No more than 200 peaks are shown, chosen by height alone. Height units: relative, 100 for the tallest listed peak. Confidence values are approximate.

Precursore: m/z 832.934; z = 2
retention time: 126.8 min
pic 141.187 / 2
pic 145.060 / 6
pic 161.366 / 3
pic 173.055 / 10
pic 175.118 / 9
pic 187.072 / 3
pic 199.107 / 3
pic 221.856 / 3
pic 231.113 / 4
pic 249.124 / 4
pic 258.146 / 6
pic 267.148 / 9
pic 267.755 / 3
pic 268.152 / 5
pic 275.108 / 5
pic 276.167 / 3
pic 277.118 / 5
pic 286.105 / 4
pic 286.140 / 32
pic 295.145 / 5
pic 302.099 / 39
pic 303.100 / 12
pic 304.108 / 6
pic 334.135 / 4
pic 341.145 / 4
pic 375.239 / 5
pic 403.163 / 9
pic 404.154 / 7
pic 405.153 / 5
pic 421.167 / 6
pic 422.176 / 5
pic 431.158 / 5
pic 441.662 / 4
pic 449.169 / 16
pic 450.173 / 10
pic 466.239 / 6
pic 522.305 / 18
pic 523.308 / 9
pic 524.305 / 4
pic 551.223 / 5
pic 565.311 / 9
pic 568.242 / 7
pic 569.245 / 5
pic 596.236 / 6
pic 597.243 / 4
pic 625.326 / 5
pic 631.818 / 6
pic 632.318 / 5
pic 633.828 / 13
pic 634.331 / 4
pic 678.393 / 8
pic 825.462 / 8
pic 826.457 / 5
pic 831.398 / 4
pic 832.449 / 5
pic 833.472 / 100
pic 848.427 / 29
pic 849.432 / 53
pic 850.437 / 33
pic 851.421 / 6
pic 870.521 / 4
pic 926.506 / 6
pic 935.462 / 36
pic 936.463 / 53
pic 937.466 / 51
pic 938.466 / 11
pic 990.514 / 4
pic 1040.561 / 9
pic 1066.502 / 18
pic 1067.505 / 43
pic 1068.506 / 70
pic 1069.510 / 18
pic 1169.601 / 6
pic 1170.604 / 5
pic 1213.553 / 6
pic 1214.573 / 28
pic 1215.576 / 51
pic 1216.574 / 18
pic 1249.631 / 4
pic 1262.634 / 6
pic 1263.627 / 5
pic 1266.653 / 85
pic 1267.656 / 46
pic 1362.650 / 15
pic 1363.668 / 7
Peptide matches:
- DGLLPENTFIVGYAR (0.99)
PTMs: none
Monoisotopic mass: 1663.8570 Da
Backbone bonds with an ion: 11 of 14
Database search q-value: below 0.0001
Protein: Glucose-6-phosphate 1-dehydrogenase (G6PD, P11413)
Residues: 58-72
Organism: Homo sapiens
Precursor neutral mass: 1663.853 Da
Residues whose order the peaks leave open: D1-G2, G12-A14
Peak annotations:
ion	m/z
y1	175.118
y4	466.239
y5	565.311
y6	678.393
y7	825.462
y8	926.506
y9	1040.561
y10	1169.601
y11	1266.653
y11^2	633.828
b2	173.055
b3	286.140
b6	625.326
y11-NH3	1249.631
a2	145.060
a3	258.146
int. PEN	341.145
y11^2 M+1	634.331
y10 M+1	1170.604
y11 M+1	1267.656

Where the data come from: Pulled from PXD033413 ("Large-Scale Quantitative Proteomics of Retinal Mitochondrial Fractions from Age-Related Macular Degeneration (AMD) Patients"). Sample origin: Homo sapiens. The proteins had been digested by trypsin. Mass spectrometer used: Orbitrap Fusion Lumos.